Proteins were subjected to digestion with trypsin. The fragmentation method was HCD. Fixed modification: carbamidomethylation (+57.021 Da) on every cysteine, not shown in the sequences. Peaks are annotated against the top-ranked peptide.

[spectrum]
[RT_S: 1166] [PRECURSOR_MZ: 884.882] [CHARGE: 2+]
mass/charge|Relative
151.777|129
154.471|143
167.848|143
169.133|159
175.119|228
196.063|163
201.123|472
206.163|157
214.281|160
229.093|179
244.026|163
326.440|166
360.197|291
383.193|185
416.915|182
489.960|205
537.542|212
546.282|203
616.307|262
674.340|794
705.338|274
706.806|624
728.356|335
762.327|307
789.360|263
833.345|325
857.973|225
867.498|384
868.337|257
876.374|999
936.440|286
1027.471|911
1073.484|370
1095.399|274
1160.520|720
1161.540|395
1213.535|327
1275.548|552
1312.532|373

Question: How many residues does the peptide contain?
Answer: 14 amino acid residues.

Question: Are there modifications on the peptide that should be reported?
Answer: No, none to report.

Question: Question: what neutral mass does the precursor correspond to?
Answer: First m/z − 1.00728, then × 2: 1767.749 Da.

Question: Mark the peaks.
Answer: 175.119 is y1 +R; 360.197 is y3 +GQ; 546.282 is y4 +W; 674.340 is y5 +Q; 789.360 is y6 +D; 936.440 is y7 +F; 1073.484 is y8 +H; 1160.520 is y9 +S; 1275.548 is y10 +D; 706.806 is y11 2+ +H; 229.093 is b2 +NN; 762.327 is y12-NH3 2+; 876.374 is precursor-NH3 2+

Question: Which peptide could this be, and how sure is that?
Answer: NNQHDSHFDQWGQR - very strong

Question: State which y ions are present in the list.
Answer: y1, y3, y4, y5, y6, y7, y8, y9, y10 and y11.

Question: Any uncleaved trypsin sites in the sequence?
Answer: Missed sites: 0.

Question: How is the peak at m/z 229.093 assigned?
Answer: The ion b2 accounts for m/z 229.093: the first 2 residues (NN), charge 1+.

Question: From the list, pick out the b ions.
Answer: b2.